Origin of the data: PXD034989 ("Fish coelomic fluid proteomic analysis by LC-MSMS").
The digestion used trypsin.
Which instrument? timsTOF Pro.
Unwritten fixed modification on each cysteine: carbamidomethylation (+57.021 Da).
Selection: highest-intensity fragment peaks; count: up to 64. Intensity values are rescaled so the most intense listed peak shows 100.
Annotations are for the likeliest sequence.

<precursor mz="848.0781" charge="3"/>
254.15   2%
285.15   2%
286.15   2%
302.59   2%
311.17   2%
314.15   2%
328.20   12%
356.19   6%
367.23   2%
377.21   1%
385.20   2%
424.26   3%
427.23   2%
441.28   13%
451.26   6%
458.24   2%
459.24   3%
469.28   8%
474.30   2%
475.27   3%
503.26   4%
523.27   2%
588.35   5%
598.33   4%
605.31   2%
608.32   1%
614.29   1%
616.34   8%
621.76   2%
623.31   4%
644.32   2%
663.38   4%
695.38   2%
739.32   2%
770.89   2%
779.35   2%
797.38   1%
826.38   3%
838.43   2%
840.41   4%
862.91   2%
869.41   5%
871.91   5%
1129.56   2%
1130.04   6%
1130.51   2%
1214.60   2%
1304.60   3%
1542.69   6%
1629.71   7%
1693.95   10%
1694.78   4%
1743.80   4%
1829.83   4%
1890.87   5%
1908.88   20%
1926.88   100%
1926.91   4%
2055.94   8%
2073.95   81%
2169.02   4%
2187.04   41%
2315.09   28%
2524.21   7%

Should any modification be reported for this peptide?
No.

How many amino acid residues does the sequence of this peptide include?
Its length is 27 residues.

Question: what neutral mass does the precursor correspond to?
Multiplying (m/z − 1.00728) by 3 gives a neutral mass of 2541.212 Da.

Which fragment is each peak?
y6 = 608.32; y9 +SSS = 869.41; y12 +SSS = 1130.51; y16 = 1542.69; y17 +S = 1629.71; y18++ +L = 871.91; y19 +S = 1829.83; y20 +P = 1926.88; y21 +F = 2073.95; y22 +L = 2187.04; y23++ +A = 1129.56; y24 +G = 2315.09; y25++ +L = 1214.60; b4 = 285.15; b5 +A = 356.19; b6 +L = 469.28; b7 +F = 616.34; y18-H2O++ = 862.91; y20-H2O = 1908.88; y21-H2O = 2055.94; y22-H2O = 2169.02; b6-H2O = 451.26; b7-H2O = 598.33; b8-H2O = 695.38; a5 = 328.20; a6 = 441.28; a7 = 588.35; internal PSLS = 385.20; internal PSLSHT = 623.31

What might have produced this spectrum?
GGLGALFPSLSHTSSSSSSSSSSSVTK - confident, 99%

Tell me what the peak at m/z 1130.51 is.
Ion y12 is the peak at m/z 1130.51: the last 12 residues (SSSSSSSSSVTK), charge 1+.